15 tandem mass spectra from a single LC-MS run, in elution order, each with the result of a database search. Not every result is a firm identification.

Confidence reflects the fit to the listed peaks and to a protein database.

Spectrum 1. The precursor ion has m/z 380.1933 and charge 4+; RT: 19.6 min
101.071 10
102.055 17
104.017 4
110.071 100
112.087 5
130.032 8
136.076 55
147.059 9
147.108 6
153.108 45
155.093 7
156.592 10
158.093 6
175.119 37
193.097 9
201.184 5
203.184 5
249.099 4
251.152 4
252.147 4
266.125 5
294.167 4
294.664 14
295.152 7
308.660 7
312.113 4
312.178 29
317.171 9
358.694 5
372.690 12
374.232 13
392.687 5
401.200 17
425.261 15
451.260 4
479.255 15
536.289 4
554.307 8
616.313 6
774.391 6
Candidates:
1) (itraq8)-C(pam)HQGYELHR 0.90
PTMs: an iTRAQ 8-plex tag on the N-terminus and propionamide on C1
Intensity explained: 72%
Protein match: EGF-containing fibulin-like extracellular matrix protein 2 (EFEMP2, A0A452EXQ1)
Organism: Capra hircus
Fragment matches: 101.071 -> immonium Q, 102.055 -> immonium E, 110.071 -> immonium H, 112.087 -> immonium R-NH3, 136.076 -> immonium Y, 156.592 -> y2++, 158.093 -> y1-NH3, 175.119 -> y1, 251.152 -> internal LH, 266.125 -> internal HQ, 294.167 -> y2-H2O, 295.152 -> y2-NH3, 308.660 -> b2++, 312.178 -> y2, 372.690 -> b3++, 392.687 -> b4-NH3++, 401.200 -> b4++, 425.261 -> y3, 451.260 -> a1, 479.255 -> b1, 536.289 -> y4-H2O, 554.307 -> y4, 616.313 -> b2, 774.391 -> y6

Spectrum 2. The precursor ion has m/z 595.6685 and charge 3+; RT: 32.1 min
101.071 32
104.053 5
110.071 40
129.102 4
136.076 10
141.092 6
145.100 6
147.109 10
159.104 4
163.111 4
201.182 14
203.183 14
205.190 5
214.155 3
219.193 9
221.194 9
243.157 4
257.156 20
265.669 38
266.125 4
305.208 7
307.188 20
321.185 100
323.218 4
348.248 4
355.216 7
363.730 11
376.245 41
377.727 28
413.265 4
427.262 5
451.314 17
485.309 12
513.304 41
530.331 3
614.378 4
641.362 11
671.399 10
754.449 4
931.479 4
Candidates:
1) (itraq8)-AHQLVMEGYK(itraq8) selected as M+1 0.99
PTMs: an iTRAQ 8-plex tag on the N-terminus and an iTRAQ 8-plex tag on K10
Intensity explained: 69%
Protein match: Serine/threonine-protein phosphatase (PPP4C, A0A8C2S8B7)
Organism: Capra hircus
Fragment matches: 101.071 -> immonium Q, 104.053 -> immonium M, 110.071 -> immonium H, 136.076 -> immonium Y, 257.156 -> b2++, 266.125 -> internal HQ, 305.208 -> cleaved tag, 321.185 -> b3++, 348.248 -> a1, 376.245 -> b1, 377.727 -> b4++, 427.262 -> b5++, 451.314 -> y1, 485.309 -> a2, 513.304 -> b2, 614.378 -> y2, 641.362 -> b3, 671.399 -> y3, 754.449 -> b4, 931.479 -> y5

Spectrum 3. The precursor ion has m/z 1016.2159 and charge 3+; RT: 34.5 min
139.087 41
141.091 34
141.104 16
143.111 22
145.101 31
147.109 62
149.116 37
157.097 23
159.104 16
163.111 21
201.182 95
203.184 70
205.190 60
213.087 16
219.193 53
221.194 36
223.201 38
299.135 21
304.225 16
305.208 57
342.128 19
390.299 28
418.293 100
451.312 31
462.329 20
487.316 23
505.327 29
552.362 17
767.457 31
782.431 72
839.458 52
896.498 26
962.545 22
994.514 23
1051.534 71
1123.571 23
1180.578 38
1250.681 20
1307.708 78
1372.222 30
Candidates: unassigned

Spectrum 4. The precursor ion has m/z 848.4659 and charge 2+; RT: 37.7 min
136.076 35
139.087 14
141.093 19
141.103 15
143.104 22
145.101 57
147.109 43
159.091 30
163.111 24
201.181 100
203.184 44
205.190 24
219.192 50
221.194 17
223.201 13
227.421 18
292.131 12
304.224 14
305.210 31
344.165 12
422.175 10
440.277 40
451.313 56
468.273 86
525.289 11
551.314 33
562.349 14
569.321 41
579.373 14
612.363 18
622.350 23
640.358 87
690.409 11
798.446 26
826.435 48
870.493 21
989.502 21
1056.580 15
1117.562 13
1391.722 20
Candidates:
1) (itraq8)-YTAWYQQK(itraq8) 0.99
PTMs: an iTRAQ 8-plex tag on the N-terminus and an iTRAQ 8-plex tag on K8
Intensity explained: 55%
Fragment matches: 136.076 -> immonium Y, 159.091 -> immonium W, 305.210 -> cleaved tag, 440.277 -> a1, 451.313 -> y1, 468.273 -> b1, 551.314 -> b2-H2O, 562.349 -> y2-NH3, 569.321 -> b2, 579.373 -> y2, 612.363 -> a3, 622.350 -> b3-H2O, 640.358 -> b3, 690.409 -> y3-NH3, 798.446 -> a4, 826.435 -> b4, 870.493 -> y4, 989.502 -> b5, 1056.580 -> y5, 1117.562 -> b6

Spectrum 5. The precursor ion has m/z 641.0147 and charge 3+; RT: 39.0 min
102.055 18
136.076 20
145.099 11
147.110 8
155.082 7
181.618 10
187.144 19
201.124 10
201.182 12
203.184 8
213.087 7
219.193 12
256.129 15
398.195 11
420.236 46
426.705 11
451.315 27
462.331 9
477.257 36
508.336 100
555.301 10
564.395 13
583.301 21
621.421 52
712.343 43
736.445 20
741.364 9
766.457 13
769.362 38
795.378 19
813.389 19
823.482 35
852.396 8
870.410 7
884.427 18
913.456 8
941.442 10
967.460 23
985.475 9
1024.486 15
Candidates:
1) (itraq8)-DYETATLSD(cam)IK(itraq8) 0.65
Fragment matches: 102.055 -> immonium E, 136.076 -> immonium Y, 201.124 -> internal LS, 420.236 -> b1, 451.315 -> y1, 555.301 -> a2, 564.395 -> y2, 583.301 -> b2, 712.343 -> b3, 736.445 -> y3, 795.378 -> b4-H2O, 813.389 -> b4, 823.482 -> y4, 884.427 -> b5, 967.460 -> b6-H2O, 985.475 -> b6

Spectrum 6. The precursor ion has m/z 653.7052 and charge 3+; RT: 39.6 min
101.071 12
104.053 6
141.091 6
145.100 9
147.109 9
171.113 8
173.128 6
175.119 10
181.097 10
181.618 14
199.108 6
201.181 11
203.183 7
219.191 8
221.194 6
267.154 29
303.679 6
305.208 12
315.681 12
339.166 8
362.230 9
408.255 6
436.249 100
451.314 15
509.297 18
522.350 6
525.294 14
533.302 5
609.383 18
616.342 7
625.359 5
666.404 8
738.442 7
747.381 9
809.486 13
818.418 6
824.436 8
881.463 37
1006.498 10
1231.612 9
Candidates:
1) (itraq8)-GFPLGSTVQSETK(itraq8) 0.30
Fragment matches: 101.071 -> immonium Q, 362.230 -> b1, 451.314 -> y1, 509.297 -> b2

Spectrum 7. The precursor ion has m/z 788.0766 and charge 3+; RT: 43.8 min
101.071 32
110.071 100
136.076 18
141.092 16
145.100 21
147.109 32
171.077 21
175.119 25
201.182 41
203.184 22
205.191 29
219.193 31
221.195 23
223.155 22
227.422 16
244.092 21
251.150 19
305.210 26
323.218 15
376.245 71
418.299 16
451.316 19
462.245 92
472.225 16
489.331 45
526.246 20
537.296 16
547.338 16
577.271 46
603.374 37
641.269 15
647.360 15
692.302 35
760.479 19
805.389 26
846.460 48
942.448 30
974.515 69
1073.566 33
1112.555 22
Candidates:
1) (itraq8)-ALNQDQVIAVHIDN(deam)GFM(ox)R 0.85
PTMs: an iTRAQ 8-plex tag on the N-terminus, deamidation on N14 and oxidation on M17
Intensity explained: 53%
Fragment matches: 101.071 -> immonium Q, 110.071 -> immonium H, 175.119 -> y1, 305.210 -> cleaved tag, 376.245 -> b1, 462.245 -> y4-CH4SO, 489.331 -> b2, 526.246 -> y4, 577.271 -> y5-CH4SO, 603.374 -> b3, 641.269 -> y5, 692.302 -> y6-CH4SO, 846.460 -> b5, 974.515 -> b6

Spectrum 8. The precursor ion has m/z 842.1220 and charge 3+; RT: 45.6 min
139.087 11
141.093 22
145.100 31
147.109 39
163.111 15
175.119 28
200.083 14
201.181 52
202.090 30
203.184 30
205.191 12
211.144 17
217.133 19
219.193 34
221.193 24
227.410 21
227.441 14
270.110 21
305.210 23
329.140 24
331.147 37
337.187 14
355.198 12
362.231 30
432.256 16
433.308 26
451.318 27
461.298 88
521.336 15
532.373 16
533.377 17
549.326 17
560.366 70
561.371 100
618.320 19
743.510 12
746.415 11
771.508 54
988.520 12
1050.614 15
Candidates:
1) (itraq8)-PFPDGLAEDIDK(itraq8)GEVSAR 0.70
Fragment matches: 175.119 -> y1, 305.210 -> cleaved tag, 432.256 -> y4, 521.336 -> a2, 549.326 -> b2, 618.320 -> y6, 988.520 -> y16++, 1050.614 -> y7

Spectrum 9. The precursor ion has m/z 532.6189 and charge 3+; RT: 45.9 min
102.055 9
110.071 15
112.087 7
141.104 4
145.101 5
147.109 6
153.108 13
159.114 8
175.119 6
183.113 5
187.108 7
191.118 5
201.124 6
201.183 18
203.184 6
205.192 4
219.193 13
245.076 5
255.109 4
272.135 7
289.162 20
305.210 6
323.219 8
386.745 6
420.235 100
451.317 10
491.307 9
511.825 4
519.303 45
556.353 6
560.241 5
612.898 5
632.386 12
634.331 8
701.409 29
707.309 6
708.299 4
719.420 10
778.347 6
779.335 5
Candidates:
1) (itraq8)-DVLSVAFSS(-h2o)DNR 0.30
2) (itraq8)-DVLSVAFS(-h2o)SDNR 0.30
3) (itraq8)-DVLSVAFSSD(-h2o)NR 0.25
Fragment matches (best match): 112.087 -> immonium R-NH3, 159.114 -> internal SV-CO, 175.119 -> y1, 183.113 -> internal LS-H2O, 187.108 -> internal SV, 201.124 -> internal LS, 272.135 -> y2-NH3, 289.162 -> y2, 305.210 -> cleaved tag, 420.235 -> b1, 491.307 -> a2, 519.303 -> b2, 560.241 -> y5, 632.386 -> b3, 701.409 -> b4-H2O, 707.309 -> y6, 719.420 -> b4, 778.347 -> y7

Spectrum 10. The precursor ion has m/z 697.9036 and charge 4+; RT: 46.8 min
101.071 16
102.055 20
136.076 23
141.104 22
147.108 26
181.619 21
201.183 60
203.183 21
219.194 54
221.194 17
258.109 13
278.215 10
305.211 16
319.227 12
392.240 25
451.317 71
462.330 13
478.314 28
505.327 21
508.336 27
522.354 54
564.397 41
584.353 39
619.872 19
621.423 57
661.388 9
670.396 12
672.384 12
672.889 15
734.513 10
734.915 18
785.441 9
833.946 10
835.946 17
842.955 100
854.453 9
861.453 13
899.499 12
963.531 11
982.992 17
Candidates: no confident match

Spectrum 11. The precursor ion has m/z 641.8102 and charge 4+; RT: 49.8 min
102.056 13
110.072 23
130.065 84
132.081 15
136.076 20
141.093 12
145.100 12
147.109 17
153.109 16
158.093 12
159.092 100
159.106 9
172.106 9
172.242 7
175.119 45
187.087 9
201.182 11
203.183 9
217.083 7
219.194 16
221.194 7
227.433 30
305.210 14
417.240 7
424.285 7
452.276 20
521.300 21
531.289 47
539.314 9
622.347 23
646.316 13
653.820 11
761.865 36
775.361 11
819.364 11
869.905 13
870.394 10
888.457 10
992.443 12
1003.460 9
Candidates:
1) (itraq8)-FSTWTN(deam)SEFRDLEDGGLER 0.85
PTMs: an iTRAQ 8-plex tag on the N-terminus and deamidation on N6
Intensity explained: 55%
Fragment matches: 102.056 -> immonium E, 158.093 -> y1-NH3, 159.092 -> immonium W, 175.119 -> y1, 217.083 -> internal TN(deam), 417.240 -> y3, 424.285 -> a1, 452.276 -> b1, 521.300 -> b2-H2O, 531.289 -> y5, 539.314 -> b2, 622.347 -> b3-H2O, 646.316 -> y6, 653.820 -> y11++, 761.865 -> y13++, 775.361 -> y7, 819.364 -> y14++, 869.905 -> y15++, 888.457 -> y8, 1003.460 -> y9

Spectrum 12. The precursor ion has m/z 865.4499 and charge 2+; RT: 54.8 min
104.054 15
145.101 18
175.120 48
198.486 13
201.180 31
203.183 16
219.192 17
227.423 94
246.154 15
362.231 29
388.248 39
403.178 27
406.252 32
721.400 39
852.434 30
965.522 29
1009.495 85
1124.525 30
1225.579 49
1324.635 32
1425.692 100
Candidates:
1) (itraq8)-TVTDMLMTIC(pam)AR 0.70
Fragment matches: 104.054 -> immonium M, 175.120 -> y1, 246.154 -> y2, 403.178 -> y3-NH3, 406.252 -> b1, 721.400 -> b4, 852.434 -> b5, 965.522 -> b6, 1009.495 -> y8, 1124.525 -> y9, 1225.579 -> y10, 1324.635 -> y11

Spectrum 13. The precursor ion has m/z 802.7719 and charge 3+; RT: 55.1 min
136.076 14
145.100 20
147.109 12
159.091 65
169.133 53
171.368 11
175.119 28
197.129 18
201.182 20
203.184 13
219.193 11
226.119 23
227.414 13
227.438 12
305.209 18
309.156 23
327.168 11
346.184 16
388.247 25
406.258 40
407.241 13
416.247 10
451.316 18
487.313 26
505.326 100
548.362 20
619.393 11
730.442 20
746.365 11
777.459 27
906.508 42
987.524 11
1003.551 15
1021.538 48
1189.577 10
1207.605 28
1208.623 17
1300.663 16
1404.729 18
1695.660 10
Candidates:
1) (itraq8)-TVPQTATPVWN(deam)ESAAFLIR 0.90
PTMs: an iTRAQ 8-plex tag on the N-terminus and deamidation on N11
Intensity explained: 64%
Fragment matches: 159.091 -> immonium W, 169.133 -> internal VP-CO, 175.119 -> y1, 197.129 -> internal VP, 226.119 -> internal PQ, 309.156 -> internal PQT-H2O, 327.168 -> internal PQT, 406.258 -> b1, 487.313 -> b2-H2O, 505.326 -> b2, 548.362 -> y4, 619.393 -> y5, 730.442 -> b4, 777.459 -> y7, 906.508 -> y8, 1021.538 -> y9, 1189.577 -> y10-H2O, 1207.605 -> y10

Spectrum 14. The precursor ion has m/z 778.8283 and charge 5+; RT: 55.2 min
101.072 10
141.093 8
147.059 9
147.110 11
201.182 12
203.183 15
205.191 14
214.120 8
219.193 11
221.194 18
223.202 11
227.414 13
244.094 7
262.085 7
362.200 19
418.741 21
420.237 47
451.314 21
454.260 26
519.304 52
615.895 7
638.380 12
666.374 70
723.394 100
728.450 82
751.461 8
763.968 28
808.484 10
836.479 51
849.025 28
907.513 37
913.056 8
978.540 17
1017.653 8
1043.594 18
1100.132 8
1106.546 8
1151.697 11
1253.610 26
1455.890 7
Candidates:
1) (itraq8)-DVFGLAAGSDQLNVISC(pam)QGLAPQGRPGISLVK(itraq8) 0.70
Fragment matches: 101.072 -> immonium Q, 244.094 -> internal DQ, 262.085 -> internal SC(pam), 420.237 -> b1, 451.314 -> y1, 519.304 -> b2, 615.895 -> y9++, 638.380 -> a3, 666.374 -> b3, 723.394 -> b4, 728.450 -> y11++, 763.968 -> y12++, 808.484 -> a5, 836.479 -> b5, 849.025 -> y14++, 907.513 -> b6, 913.056 -> y15++, 978.540 -> b7, 1017.653 -> y7, 1043.594 -> y17++, 1100.132 -> y18++, 1455.890 -> y11

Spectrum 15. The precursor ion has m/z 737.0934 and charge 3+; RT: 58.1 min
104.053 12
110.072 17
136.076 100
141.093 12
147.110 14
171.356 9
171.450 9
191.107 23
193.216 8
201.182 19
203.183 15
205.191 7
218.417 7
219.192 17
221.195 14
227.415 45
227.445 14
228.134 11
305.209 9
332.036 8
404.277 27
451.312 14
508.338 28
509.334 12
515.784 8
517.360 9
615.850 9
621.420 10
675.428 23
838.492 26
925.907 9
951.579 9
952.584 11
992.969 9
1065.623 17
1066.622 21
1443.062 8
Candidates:
1) (itraq8)-VLTGYLNYMVQLGK(itraq8) selected as M+2 0.95
PTMs: an iTRAQ 8-plex tag on the N-terminus and an iTRAQ 8-plex tag on K14
Intensity explained: 53%
Fragment matches: 104.053 -> immonium M, 136.076 -> immonium Y, 228.134 -> internal LN, 305.209 -> cleaved tag, 404.277 -> b1, 451.312 -> y1, 508.338 -> y2, 517.360 -> b2, 621.420 -> y3, 675.428 -> b4, 838.492 -> b5, 951.579 -> b6, 952.584 -> b6 isotope, 1065.623 -> b7, 1066.622 -> b7 isotope

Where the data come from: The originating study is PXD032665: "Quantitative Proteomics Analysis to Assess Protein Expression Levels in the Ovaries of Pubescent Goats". The sample was sourced from Capra hircus. Sample details: strain: Anhui white goat; material: ovary; itraq mix: prepubertal and pubertal ovaries. Digest: trypsin. Acquisition instrument: Q Exactive HF.